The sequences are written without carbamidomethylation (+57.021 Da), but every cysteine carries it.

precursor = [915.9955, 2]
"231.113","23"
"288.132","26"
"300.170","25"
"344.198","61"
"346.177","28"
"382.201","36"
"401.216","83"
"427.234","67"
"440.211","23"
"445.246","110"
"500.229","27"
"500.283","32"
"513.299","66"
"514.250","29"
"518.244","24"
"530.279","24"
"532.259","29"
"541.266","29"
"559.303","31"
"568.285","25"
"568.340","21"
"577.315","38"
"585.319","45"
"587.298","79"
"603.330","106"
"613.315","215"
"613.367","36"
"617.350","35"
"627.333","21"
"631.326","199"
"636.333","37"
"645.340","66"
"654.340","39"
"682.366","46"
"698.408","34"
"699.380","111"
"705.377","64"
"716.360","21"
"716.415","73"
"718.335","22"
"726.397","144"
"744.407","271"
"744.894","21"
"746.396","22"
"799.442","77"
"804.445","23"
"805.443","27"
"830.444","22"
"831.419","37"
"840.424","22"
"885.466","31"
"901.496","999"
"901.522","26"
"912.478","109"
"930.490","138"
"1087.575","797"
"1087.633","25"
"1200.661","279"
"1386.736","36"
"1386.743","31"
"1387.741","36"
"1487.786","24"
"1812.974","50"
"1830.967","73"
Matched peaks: {"577.315": "y(5)", "705.377": "y(6) +Q", "804.445": "y(7) +V", "901.496": "y(8) +P", "1087.575": "y(9) +W", "1200.661": "y(10) +L", "1386.743": "y(11) +W", "1487.786": "y(12) +T", "231.113": "b(2) +VM", "344.198": "b(3) +L", "445.246": "b(4) +T", "631.326": "b(5) +W", "744.407": "b(6) +L", "930.490": "b(7) +W", "559.303": "y(5)-H2O", "427.234": "b(4)-H2O", "613.315": "b(5)-H2O", "726.397": "b(6)-H2O", "912.478": "b(7)-H2O", "603.330": "a(5)", "716.415": "a(6)", "1830.967": "prec", "288.132": "int. TW", "300.170": "int. WL", "346.177": "int. MLT", "401.216": "int. LTW", "440.211": "int. PVQD", "532.259": "int. MLTW", "587.298": "int. TWLW", "654.340": "int. PVQDTI", "1387.741": "y(11) M+1"}
Top candidate: VMLTWLWPVQDTITK
Confidence: firm
PTMs: none
Calculated mass: 1829.9750 Da
Precursor error: +0.8 ppm
Share of listed intensity explained: 78%
Cleavages seen: 9 of 14
From protein: Receptor-type tyrosine-protein phosphatase F (LOC106569653, A0ABM3CV27)
Location: 538-552
Precursor neutral mass: 1829.976 Da
Order taken from the database: V1-M2, D11-K15

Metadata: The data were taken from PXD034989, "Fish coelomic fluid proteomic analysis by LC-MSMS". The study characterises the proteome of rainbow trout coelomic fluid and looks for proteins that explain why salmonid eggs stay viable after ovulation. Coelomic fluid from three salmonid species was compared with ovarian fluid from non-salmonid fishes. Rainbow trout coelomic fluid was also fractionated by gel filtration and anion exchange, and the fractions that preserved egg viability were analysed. Digestion enzyme: trypsin. Instrument | timsTOF Pro.